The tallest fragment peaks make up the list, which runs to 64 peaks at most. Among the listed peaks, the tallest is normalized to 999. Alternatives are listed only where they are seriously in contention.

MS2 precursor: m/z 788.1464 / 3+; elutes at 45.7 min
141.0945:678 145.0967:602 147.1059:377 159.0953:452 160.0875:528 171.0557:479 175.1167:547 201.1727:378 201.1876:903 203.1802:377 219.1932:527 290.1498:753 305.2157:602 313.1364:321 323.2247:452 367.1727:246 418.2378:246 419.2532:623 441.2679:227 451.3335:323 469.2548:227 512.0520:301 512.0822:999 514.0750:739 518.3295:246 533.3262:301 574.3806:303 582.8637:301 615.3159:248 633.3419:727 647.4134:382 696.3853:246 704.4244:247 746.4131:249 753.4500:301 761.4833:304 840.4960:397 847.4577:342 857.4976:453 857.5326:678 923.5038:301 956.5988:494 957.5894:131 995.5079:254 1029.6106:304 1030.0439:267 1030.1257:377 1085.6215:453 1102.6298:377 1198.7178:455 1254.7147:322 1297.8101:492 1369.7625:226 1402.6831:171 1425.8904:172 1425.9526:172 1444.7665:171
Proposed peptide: (itraq8)-NVDK(itraq8)VLEVPPIVYLR (99%)
Mods: an iTRAQ 8-plex tag on the N-terminus and an iTRAQ 8-plex tag on K4 | Chemical formula: C96[13C]14H184N26[15N]2O28 | Intensity explained: 29% | Cleavages seen: 9 of 14 | Protein: Cytosolic acyl coenzyme A thioester hydrolase (Acot7, Q91V12) | Observed mass: 2361.417 Da
Ion assignments:
141.0945 678 unknown
145.0967 602 unknown
147.1059 377 unknown
159.0953 452 unknown
160.0875 528 unknown
171.0557 479 unknown
175.1167 547 y1
201.1727 378 unknown
201.1876 903 unknown
203.1802 377 unknown
219.1932 527 unknown
290.1498 753 unknown
305.2157 602 unknown
313.1364 321 unknown
323.2247 452 unknown
367.1727 246 unknown
418.2378 246 unknown
419.2532 623 b1
441.2679 227 internal VLEV
451.3335 323 unknown
469.2548 227 unknown
512.0520 301 unknown
512.0822 999 unknown
514.0750 739 unknown
518.3295 246 b2
533.3262 301 b4++
574.3806 303 unknown
582.8637 301 b5++
615.3159 248 unknown
633.3419 727 b3
647.4134 382 unknown
696.3853 246 unknown
704.4244 247 unknown
746.4131 249 unknown
753.4500 301 b8++
761.4833 304 unknown
840.4960 397 y7-NH3
847.4577 342 unknown
857.4976 453 unknown
857.5326 678 y7
923.5038 301 unknown
956.5988 494 y8
957.5894 131 unknown
995.5079 254 unknown
1029.6106 304 b13-NH3++
1030.0439 267 unknown
1030.1257 377 unknown
1085.6215 453 y9
1102.6298 377 unknown
1198.7178 455 y10
1254.7147 322 unknown
1297.8101 492 y11
1369.7625 226 unknown
1402.6831 171 unknown
1425.8904 172 unknown
1425.9526 172 unknown
1444.7665 171 unknown

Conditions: Organism(s): Mus musculus. Sample conditions: material: cultured fibroblast cells; time: 24 h treatment; medium: DMEM with 10% fetal bovine serum; mixed in run: normal NIH-3T3 and Ras-transformed NIH-3T3 cells treated with vehicle (DMSO), geldanamycin, PU-H71 or pochoxime A. Enzyme: trypsin. The instrument used was TripleTOF 5600.